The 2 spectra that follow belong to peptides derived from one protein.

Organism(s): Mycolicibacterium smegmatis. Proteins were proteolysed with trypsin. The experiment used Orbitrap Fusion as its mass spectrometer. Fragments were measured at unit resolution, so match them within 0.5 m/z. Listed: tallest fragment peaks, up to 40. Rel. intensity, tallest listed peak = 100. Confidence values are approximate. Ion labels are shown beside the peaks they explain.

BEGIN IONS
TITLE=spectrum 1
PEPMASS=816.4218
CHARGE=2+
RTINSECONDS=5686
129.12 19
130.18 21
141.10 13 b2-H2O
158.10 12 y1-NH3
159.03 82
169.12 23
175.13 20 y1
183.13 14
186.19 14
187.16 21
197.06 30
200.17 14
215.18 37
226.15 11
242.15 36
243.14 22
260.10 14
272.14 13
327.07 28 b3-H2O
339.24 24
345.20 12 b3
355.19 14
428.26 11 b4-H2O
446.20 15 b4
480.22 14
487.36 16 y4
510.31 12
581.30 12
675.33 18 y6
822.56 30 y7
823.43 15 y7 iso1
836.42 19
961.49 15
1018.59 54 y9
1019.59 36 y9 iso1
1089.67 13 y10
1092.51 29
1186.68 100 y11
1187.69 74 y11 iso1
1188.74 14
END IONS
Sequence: GTWTPAPVFGMIAQR
Reliability: confident

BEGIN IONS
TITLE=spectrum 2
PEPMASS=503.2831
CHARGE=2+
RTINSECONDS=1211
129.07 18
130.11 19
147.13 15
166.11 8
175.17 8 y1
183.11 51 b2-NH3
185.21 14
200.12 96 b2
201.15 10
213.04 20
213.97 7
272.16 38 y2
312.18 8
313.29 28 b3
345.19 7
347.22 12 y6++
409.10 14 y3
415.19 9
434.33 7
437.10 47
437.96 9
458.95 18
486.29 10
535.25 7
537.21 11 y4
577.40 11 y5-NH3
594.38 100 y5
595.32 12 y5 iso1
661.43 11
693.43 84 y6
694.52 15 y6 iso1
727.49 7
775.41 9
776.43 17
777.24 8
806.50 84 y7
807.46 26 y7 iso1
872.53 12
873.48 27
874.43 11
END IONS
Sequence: AQLVGQHPR
Reliability: confident

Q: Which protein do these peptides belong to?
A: Phosphoribosylformylglycinamidine cyclo-ligase (purM, A0R4D8).

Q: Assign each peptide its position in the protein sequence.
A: GTWTPAPVFGMIAQR (280-294), AQLVGQHPR (351-359).

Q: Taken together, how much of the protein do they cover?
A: Of the 360 residues in the protein, the peptides cover 24, or 7%.